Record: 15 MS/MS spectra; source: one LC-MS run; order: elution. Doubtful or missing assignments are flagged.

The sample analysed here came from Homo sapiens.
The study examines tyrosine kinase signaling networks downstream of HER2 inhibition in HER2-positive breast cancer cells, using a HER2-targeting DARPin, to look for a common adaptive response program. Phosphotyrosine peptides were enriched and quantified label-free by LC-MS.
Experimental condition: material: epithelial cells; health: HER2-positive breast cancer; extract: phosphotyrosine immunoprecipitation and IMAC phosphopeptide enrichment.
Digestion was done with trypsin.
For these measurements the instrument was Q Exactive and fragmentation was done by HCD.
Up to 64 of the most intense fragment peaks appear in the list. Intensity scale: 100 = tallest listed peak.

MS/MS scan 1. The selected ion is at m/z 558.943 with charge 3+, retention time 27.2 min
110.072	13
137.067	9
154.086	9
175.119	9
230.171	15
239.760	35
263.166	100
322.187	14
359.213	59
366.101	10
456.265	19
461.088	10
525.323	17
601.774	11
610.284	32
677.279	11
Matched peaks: 175.119 y1, 525.323 y4, 263.166 y4^2, 610.284 y9^2, 359.213 b1, 456.265 b2, 601.774 y9-NH3^2, 230.171 tag ion
Assignment: [TMT6plex]-EPPPY[Phospho]QEPRPR
Posterior probability: 0.90

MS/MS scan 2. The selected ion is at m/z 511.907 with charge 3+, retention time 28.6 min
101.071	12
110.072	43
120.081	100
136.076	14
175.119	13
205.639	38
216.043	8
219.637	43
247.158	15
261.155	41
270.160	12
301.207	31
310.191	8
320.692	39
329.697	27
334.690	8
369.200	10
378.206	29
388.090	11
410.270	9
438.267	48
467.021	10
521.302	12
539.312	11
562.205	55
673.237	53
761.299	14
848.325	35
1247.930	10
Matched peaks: 175.119 y1, 562.205 y4, 761.299 y6, 848.325 y7, 301.207 b1, 438.267 b2, 219.637 b2^2, 539.312 b3, 270.160 b3^2, 673.237 y5-NH3, 521.302 b3-H2O, 261.155 b3-H2O^2, 334.690 b4-H2O^2, 378.206 b5-H2O^2, 410.270 a2, 388.090 int. SGY[Phospho], 101.071 imm(Q), 110.072 imm(H), 120.081 imm(F), 136.076 imm(Y), 216.043 imm(Y(ph))
Assignment: [TMT6plex]-AHTFSAQSGY[Phospho]R
Posterior probability: 0.99

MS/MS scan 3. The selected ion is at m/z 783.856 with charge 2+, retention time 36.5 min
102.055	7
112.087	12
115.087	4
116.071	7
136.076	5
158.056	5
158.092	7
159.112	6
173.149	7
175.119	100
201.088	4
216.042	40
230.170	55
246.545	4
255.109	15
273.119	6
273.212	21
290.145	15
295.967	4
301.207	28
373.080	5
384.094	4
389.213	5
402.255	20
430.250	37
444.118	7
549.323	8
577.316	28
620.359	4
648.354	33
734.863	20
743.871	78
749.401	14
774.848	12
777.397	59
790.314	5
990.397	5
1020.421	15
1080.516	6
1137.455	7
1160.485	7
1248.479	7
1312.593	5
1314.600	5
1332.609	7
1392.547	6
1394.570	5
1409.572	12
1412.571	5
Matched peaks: 175.119 y1, 290.145 y2, 389.213 y3, 790.314 y6, 990.397 y8, 1137.455 y9, 301.207 b1, 430.250 b2, 577.316 b3, 648.354 b4, 777.397 b5, 1020.421 b6, 158.092 y1-NH3, 273.119 y2-NH3, 1248.479 y10-H2O, 1160.485 b8-H2O, 273.212 a1, 402.255 a2, 549.323 a3, 620.359 a4, 749.401 a5, 734.863 p-H3PO4^2, 774.848 p-H2O^2, 201.088 int. AE, 373.080 int. EY[Phospho], 444.118 int. AEY[Phospho], 102.055 imm(E), 112.087 imm(R-NH3), 136.076 imm(Y), 216.042 imm(Y(ph)), 230.170 tag ion
Assignment: [TMT6plex]-AEFAEY[Phospho]ASVDR
Posterior probability: 0.99

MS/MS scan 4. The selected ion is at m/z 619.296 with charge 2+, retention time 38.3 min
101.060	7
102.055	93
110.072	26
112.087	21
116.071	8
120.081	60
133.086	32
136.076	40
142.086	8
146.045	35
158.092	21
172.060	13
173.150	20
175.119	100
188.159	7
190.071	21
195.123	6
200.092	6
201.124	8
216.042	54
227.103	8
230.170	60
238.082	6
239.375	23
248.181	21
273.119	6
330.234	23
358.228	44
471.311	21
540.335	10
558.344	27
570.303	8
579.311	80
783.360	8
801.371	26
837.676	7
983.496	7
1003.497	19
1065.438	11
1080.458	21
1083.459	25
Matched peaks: 175.119 y1, 358.228 b1, 471.311 b2, 558.344 b3, 801.371 b4, 158.092 y1-NH3, 273.119 y2-NH3, 540.335 b3-H2O, 783.360 b4-H2O, 330.234 a1, 570.303 p-H3PO4^2, 112.087 imm(R-NH3), 120.081 imm(F), 136.076 imm(Y), 216.042 imm(Y(ph)), 230.170 tag ion
Assignment: [TMT6plex]-QLSY[Phospho]FDR
Posterior probability: 0.99

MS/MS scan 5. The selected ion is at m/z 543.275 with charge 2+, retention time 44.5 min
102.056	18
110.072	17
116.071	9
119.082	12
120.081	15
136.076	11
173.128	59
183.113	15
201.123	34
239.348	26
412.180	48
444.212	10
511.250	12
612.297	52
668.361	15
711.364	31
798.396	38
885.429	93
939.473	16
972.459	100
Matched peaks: 412.180 y3, 511.250 y4, 612.297 y5, 201.123 y2-H3PO4, 102.056 imm(E)
Assignment: [TMT6plex]-EDTVIS[Phospho]I
Posterior probability: 0.90

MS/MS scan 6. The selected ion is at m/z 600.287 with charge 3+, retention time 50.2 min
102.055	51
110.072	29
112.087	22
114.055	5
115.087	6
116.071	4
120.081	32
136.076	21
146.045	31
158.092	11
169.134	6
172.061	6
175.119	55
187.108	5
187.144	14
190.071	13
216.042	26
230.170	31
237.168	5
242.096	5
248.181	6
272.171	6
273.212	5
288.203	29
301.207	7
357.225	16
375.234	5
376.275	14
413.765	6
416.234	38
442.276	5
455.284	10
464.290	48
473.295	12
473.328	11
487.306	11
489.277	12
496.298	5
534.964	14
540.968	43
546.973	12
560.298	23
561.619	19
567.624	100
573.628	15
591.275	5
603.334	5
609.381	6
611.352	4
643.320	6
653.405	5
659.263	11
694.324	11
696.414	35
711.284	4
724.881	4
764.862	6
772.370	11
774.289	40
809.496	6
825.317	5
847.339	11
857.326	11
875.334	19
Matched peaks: 175.119 y1, 288.203 y2, 375.234 y3, 301.207 b1, 416.234 b2, 659.263 b3, 774.289 b4, 875.334 b5, 158.092 y1-NH3, 357.225 y3-H2O, 413.765 y7-H3PO4^2, 464.290 y8-H3PO4^2, 643.320 y10-H3PO4^2, 857.326 b5-H2O, 273.212 a1, 847.339 a5, 567.624 p-H3PO4^3, 112.087 imm(R-NH3), 136.076 imm(Y), 216.042 imm(Y(ph)), 230.170 tag ion
Assignment: [TMT6plex]-ADY[Phospho]DTLS[Phospho]LRSLR
Posterior probability: 0.80
Other possibilities: [TMT6plex]-ADY[Phospho]DTLSLRS[Phospho]LR (confidence 0.15)

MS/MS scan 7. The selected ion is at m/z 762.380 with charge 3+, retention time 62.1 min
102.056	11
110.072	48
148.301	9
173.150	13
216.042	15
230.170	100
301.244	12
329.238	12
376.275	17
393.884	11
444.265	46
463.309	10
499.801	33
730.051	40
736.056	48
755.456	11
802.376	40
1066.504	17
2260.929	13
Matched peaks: 376.275 y1, 755.456 y4, 499.801 y6^2, 329.238 b1, 444.265 b2, 802.376 b5, 301.244 a1, 102.056 imm(E), 110.072 imm(H), 216.042 imm(Y(ph)), 230.170 tag ion
Assignment: [TMT6plex]-VDNEDIY[Phospho]ESRHEIK[TMT6plex]
Posterior probability: 0.85
Other possibilities: anything else (confidence 0.15)

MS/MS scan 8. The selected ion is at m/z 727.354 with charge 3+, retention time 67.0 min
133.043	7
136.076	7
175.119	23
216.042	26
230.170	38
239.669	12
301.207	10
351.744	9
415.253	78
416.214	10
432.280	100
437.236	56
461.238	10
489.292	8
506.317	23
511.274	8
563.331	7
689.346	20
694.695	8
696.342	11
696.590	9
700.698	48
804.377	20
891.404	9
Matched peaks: 175.119 y1, 351.744 y4^2, 301.207 b1, 461.238 b2, 689.346 b4, 804.377 b5, 891.404 b6, 694.695 p-H3PO4^3, 133.043 imm(C(cam)), 136.076 imm(Y), 216.042 imm(Y(ph)), 230.170 tag ion
Assignment: [TMT6plex]-AC[Carbamidomethyl]LDDSY[Phospho]ASGEGLK[TMT6plex]R
Posterior probability: 0.85
Other possibilities: [TMT6plex]-AC[Carbamidomethyl]LDDSYAS[Phospho]GEGLK[TMT6plex]R (confidence 0.15)

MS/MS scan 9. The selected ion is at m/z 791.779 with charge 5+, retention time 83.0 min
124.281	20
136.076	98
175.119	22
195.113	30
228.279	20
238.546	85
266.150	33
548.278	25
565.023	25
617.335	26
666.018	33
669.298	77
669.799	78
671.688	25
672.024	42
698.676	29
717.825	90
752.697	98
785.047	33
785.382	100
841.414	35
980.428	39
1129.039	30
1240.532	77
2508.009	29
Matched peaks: 175.119 y1, 548.278 y5, 980.428 y9, 1240.532 y11, 669.298 y12^2, 717.825 y13^2, 617.335 b11^3, 752.697 b13^3, 785.047 b14^3, 195.113 int. PP, 266.150 int. PPA, 136.076 imm(Y), 669.799 y12^2 isotope
Assignment: [TMT6plex]-RRPHK[TMT6plex]EEEEEAY[Phospho]YPPAPPPYSETDSQASR
Posterior probability: 0.50
Other possibilities: [TMT6plex]-RRPHK[TMT6plex]EEEEEAYY[Phospho]PPAPPPYSETDSQASR (confidence 0.40)

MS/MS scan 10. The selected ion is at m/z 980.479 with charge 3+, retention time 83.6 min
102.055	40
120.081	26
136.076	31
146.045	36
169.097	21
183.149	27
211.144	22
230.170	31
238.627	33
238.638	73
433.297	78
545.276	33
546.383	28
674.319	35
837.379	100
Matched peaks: 433.297 y2, 546.383 y3, 545.276 b3, 674.319 b4, 837.379 b5, 183.149 int. PL-CO, 211.144 int. PL, 102.055 imm(E), 120.081 imm(F), 136.076 imm(Y), 230.170 tag ion
Assignment: [TMT6plex]-AEDEYVNEPLY[Phospho]LNTFANTLGK[TMT6plex]
Posterior probability: 0.70
Other possibilities: [TMT6plex]-AEDEY[Phospho]VNEPLYLNTFANTLGK[TMT6plex] (confidence 0.10); [TMT6plex]-AEDEYVNEPLYLNTFANT[Phospho]LGK[TMT6plex] (confidence 0.10); anything else (confidence 0.10)

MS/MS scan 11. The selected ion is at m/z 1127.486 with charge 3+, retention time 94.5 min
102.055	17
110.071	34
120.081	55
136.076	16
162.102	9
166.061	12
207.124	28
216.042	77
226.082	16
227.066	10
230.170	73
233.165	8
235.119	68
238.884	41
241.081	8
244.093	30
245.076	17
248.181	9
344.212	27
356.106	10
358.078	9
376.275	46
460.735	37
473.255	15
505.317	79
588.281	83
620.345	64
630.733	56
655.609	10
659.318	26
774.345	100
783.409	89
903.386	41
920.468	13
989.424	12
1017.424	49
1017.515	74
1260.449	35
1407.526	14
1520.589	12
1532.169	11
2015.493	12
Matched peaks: 376.275 y1, 505.317 y2, 620.345 y3, 783.409 y4, 920.468 y5, 460.735 y5^2, 1017.515 y6, 344.212 b1, 473.255 b2, 588.281 b3, 659.318 b4, 774.345 b5, 903.386 b6, 1017.424 b7, 1260.449 b8, 1407.526 b9, 207.124 int. PH-CO, 226.082 int. EN-H2O, 227.066 int. ED-H2O, 235.119 int. PH, 244.093 int. EN, 245.076 int. ED, 358.078 int. NY[Phospho], 102.055 imm(E), 110.071 imm(H), 120.081 imm(F), 136.076 imm(Y), 216.042 imm(Y(ph)), 230.170 tag ion
Assignment: [TMT6plex]-NEDADENY[Phospho]FINEEDENLPHYDEK[TMT6plex]
Posterior probability: 0.99

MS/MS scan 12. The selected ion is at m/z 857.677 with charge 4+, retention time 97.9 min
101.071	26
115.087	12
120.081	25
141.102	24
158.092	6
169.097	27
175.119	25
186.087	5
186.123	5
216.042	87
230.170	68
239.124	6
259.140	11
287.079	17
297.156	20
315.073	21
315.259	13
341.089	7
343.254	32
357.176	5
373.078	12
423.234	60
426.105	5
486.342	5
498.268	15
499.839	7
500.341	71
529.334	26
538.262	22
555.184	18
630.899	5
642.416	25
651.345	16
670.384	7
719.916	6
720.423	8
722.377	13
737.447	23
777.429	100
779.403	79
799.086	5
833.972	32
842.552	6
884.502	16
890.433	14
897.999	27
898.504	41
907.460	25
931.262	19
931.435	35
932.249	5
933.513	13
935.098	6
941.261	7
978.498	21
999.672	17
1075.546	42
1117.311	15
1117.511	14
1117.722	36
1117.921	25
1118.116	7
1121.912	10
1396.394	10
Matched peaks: 175.119 y1, 423.234 y3, 538.262 y4, 651.345 y5, 722.377 y6, 779.403 y7, 907.460 y8, 978.498 y9, 1075.546 y10, 343.254 b1, 529.334 b2, 642.416 b3, 999.672 b4, 500.341 b4^2, 670.384 b6^2, 719.916 b7^2, 777.429 b8^2, 833.972 b9^2, 897.999 b10^2, 933.513 b11^2, 158.092 y1-NH3, 259.140 y2-NH3, 890.433 y8-NH3, 315.259 a1, 141.102 int. PA-CO, 169.097 int. PA, 186.087 int. QG, 287.079 int. AY[Phospho]-CO, 297.156 int. PAQ, 315.073 int. AY[Phospho], 341.089 int. PY[Phospho], 357.176 int. DLQ, 373.078 int. Y[Phospho]E, 555.184 int. PY[Phospho]VD, 101.071 imm(Q), 120.081 imm(F), 216.042 imm(Y(ph)), 230.170 tag ion, 720.423 b7^2 isotope, 898.504 b10^2 isotope
Assignment: [TMT6plex]-LWLK[TMT6plex]PY[Phospho]VDLQAY[Phospho]EDPAQGALDFTR
Posterior probability: 0.99

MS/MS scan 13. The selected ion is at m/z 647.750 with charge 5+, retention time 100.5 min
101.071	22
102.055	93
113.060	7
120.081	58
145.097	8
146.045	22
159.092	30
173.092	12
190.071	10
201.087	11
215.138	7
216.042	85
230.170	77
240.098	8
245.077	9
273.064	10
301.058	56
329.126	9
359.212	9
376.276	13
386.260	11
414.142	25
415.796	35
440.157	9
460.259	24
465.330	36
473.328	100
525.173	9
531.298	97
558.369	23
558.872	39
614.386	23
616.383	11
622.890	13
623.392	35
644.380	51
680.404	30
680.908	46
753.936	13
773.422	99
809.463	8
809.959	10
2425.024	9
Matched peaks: 376.276 y1, 473.328 y2, 415.796 y3^2, 465.330 y4^2, 558.369 y5^2, 622.890 y6^2, 680.404 y7^2, 753.936 y8^2, 359.212 b1, 460.259 b2, 531.298 b3, 644.380 b4, 773.422 b5, 616.383 a4, 145.097 int. TA-CO, 173.092 int. TA, 201.087 int. AE, 215.138 int. LT, 245.077 int. DE, 273.064 int. GY[Phospho]-CO, 301.058 int. GY[Phospho], 414.142 int. LGY[Phospho], 101.071 imm(Q), 102.055 imm(E), 120.081 imm(F), 159.092 imm(W), 216.042 imm(Y(ph)), 230.170 tag ion, 680.908 y7^2 isotope
Assignment: [TMT6plex]-ETAIELGY[Phospho]LTAEQFDEWVK[TMT6plex]PK[TMT6plex]
Posterior probability: 0.85
Other possibilities: [TMT6plex]-ETAIELGYLT[Phospho]AEQFDEWVK[TMT6plex]PK[TMT6plex] (confidence 0.10)

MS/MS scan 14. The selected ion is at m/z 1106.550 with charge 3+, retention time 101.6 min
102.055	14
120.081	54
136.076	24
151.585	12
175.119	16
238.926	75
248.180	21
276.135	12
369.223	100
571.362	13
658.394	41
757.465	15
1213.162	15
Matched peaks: 175.119 y1, 369.223 y3, 571.362 b3, 658.394 b4, 757.465 b5, 276.135 int. FQ, 120.081 imm(F), 136.076 imm(Y)
Assignment: [TMT6plex]-DLLSVFQAY[Phospho]QLPADDYTSLMPVGDPPR
Posterior probability: 0.40
Other possibilities: [TMT6plex]-DLLSVFQAYQLPADDY[Phospho]TSLMPVGDPPR (confidence 0.20); anything else (confidence 0.40)

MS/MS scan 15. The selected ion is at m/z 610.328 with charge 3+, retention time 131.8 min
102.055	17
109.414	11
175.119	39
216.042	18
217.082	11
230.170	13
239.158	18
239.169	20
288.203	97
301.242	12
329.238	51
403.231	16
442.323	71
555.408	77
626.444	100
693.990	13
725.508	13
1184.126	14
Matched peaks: 175.119 y1, 288.203 y2, 403.231 y3, 329.238 b1, 442.323 b2, 555.408 b3, 626.444 b4, 725.508 b5, 301.242 a1, 217.082 int. SE, 102.055 imm(E), 216.042 imm(Y(ph)), 230.170 tag ion
Assignment: [TMT6plex]-VLLAVSEEY[Phospho]LDLR
Posterior probability: 0.85
Other possibilities: [TMT6plex]-VLLAVS[Phospho]EEYLDLR (confidence 0.15)